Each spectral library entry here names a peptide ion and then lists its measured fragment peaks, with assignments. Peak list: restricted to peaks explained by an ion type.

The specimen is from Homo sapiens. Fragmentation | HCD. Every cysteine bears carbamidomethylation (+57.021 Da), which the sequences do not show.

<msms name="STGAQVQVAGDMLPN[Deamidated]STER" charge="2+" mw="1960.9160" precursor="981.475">
<mz_values>101.072 175.120 317.149 427.195 492.242 526.264 704.328 817.394 948.462 1120.503 1191.540 1290.606 1418.659</mz_values>
<intensity_values>19 19 23 13 14 18 100 17 17 63 86 48 25</intensity_values>
<assignment>"imm. Q" "y1" "b4" "b5-H2O" "y4" "b6-H2O" "y6" "y7" "y8" "y10" "y11" "y12" "y13"</assignment>
</msms>
Reliability: 0.99